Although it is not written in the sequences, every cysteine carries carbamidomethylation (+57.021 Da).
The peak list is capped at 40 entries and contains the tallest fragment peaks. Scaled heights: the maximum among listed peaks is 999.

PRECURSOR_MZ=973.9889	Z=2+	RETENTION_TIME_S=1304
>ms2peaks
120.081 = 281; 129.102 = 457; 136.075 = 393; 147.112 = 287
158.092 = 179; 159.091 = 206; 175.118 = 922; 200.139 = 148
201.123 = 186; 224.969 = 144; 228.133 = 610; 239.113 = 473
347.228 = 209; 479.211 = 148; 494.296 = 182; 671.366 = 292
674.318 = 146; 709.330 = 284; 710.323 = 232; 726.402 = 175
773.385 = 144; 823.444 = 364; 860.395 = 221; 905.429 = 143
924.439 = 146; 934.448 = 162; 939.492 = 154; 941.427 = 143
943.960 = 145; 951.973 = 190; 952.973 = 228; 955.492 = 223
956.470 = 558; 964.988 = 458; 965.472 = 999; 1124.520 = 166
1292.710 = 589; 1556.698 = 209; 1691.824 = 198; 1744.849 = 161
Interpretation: HTAFFSNYRPQFYLR
Confidence: 0.90
Alternative assignments: none close
Modifications: none | Theoretical neutral mass: 1945.9588 Da | Precursor error: +2.3 ppm | Explained intensity: 34% | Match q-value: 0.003 | Residues whose order the peaks leave open: H1-T2, A3-R9, P10-L14
Assignments: {"precursor-NH3++": 965.472, "y1": 175.118, "b2": 239.113, "imm(Y)": 136.075, "y6": 823.444, "imm(F)": 120.081, "y13-NH3": 1691.824, "y1-NH3": 158.092, "b9": 1124.520}

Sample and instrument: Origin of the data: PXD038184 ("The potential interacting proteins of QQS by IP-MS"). Organism: Arabidopsis thaliana. Experimental condition: material: anthers; time: flower stage 12-15; extract: immunoprecipitate. The protease used was trypsin. Instrument: LTQ (fragmentation by HCD).